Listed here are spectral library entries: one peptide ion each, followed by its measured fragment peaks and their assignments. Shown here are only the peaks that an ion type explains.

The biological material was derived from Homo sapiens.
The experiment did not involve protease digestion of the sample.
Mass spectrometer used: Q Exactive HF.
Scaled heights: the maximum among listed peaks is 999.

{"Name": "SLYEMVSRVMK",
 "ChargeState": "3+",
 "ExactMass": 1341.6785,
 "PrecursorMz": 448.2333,
 "data": [[104.053, 27, "imm. M"], [129.103, 29, "y1-18"], [130.087, 27, "y1-17"], [136.076, 517, "imm. Y"], [147.113, 75, "y1"], [173.129, 999, "a2"], [201.124, 145, "b2"], [265.118, 328, "int YE-28"], [278.154, 35, "y2"], [293.113, 236, "int YE"], [424.155, 34, "int YEM"], [620.356, 176, "y5"], [719.422, 241, "y6"], [850.465, 772, "y7"], [961.491, 90, "y8-18"], [979.510, 56, "y8"], [1142.572, 295, "y9"]]}
Confidence: secure, 99%

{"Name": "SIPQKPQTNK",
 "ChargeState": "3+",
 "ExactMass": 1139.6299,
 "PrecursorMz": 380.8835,
 "data": [[84.045, 49, "imm. Q-17"], [84.082, 117, "imm. K-17"], [86.097, 196, "imm. L/I"], [87.056, 45, "imm. N"], [101.072, 23, "imm. Q"], [129.103, 212, "y1-18"], [147.113, 51, "y1"], [173.129, 999, "a2"], [198.124, 67, "int PQ-28"], [201.124, 128, "b2"], [226.119, 267, "int PQ"], [261.156, 31, "y2"], [327.166, 24, "int PQT"], [354.213, 36, "int PQK"], [362.204, 45, "y3"], [413.233, 28, "y7-18^2"], [461.758, 25, "y8-18^2"], [569.304, 29, "y5-18"], [587.316, 374, "y5"], [697.397, 33, "y6-18"], [715.411, 250, "y6"], [826.447, 135, "y7-17"], [843.466, 56, "y7"], [923.502, 105, "y8-17"], [940.521, 988, "y8"]]}
Confidence: secure, 99%